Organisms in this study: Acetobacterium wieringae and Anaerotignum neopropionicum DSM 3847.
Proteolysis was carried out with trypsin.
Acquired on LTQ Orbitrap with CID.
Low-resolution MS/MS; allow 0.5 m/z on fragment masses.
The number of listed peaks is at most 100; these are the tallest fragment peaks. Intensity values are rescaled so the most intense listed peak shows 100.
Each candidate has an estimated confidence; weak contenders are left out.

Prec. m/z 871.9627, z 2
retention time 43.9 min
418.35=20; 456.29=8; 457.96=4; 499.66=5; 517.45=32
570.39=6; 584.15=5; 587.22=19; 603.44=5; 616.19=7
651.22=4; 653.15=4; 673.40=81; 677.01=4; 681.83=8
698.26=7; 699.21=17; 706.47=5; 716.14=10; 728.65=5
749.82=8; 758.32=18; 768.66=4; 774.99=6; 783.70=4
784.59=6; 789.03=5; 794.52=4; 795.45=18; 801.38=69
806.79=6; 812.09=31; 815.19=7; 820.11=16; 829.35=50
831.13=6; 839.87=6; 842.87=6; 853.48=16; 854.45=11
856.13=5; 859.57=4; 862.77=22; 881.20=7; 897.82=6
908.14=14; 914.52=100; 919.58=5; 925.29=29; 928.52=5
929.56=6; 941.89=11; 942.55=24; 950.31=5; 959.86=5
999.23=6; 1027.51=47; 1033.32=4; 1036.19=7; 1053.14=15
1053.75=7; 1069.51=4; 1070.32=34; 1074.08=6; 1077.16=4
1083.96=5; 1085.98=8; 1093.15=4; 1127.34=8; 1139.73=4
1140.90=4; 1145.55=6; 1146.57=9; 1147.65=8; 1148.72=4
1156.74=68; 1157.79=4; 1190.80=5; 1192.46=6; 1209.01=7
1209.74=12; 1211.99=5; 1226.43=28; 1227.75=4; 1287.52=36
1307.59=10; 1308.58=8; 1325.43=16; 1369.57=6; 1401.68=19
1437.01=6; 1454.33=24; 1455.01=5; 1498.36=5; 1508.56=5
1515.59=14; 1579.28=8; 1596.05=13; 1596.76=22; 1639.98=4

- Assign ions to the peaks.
  y(4) 418.35; y(5) +V 517.45; y(6) +V 616.19; y(7) +G 673.40; y(8) +Q 801.38; y(9) +I 914.52; y(10) +I 1027.51; y(11) +E 1156.74; y(12) +M 1287.52; y(13) +N 1401.68; y(14) +N 1515.59; y(14)²⁺ 758.32; b(4) 456.29; b(5) +M 587.22; b(6) +E 716.14; b(7) +I 829.35; b(8) +I 942.55; b(9) +Q 1070.32; b(11) +GV 1226.43; b(12) +V 1325.43; b(15) +EAA 1596.76; b(6)-H2O 698.26; b(6)-NH3 699.21; b(8)-NH3 925.29; b(12)-H2O 1307.59; p-H2O²⁺ 862.77; y(11)+i 1157.79

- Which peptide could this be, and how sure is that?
  NINNMEIIQGVVEAAK
Confidence in the match: secure